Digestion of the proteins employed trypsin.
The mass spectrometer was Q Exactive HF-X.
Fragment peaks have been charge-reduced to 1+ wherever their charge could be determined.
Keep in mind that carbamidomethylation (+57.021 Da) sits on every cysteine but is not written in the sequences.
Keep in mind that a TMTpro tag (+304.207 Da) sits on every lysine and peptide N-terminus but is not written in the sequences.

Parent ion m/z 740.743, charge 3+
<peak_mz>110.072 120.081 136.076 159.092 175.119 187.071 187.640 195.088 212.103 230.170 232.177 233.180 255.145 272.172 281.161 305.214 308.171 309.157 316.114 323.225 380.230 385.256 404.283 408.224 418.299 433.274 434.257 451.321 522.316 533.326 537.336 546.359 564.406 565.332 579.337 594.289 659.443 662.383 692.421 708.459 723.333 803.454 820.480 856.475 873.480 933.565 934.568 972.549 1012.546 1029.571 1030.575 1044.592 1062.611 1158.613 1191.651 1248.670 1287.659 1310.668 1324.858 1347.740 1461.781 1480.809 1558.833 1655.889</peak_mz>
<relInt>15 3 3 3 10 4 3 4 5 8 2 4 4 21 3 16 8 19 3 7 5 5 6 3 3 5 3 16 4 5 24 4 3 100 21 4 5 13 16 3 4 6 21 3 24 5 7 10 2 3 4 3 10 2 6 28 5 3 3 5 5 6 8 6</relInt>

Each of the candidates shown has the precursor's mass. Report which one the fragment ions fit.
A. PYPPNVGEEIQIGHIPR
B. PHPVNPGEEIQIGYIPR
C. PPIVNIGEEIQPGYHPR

Answer A: PYPPNVGEEIQIGHIPR. Matching b and y ions: 22 for A, 3 for B and 2 for C.

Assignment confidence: 99%
Annotated peaks: 110.072 immonium H, 136.076 immonium Y, 175.119 y1, 187.071 internal GE, 195.088 internal GH, 212.103 internal PN, 255.145 y2-17, 272.172 y2, 305.214 intact tag, 308.171 internal IGH, 309.157 internal PPN, 316.114 internal GEE, 385.256 y3, 408.224 internal PPNV, 522.316 y4, 537.336 a2, 565.332 b2, 579.337 y5, 594.289 internal PPNVGE, 662.383 b3, 692.421 y6, 803.454 y7-17, 820.480 y7, 873.480 b5, 933.565 y8, 972.549 b6, 1012.546 b7-17, 1029.571 b7, 1044.592 y9-18, 1062.611 y9, 1158.613 b8, 1191.651 y10, 1248.670 y11, 1287.659 b9, 1347.740 y12, 1461.781 y13, 1558.833 y14, 1655.889 y15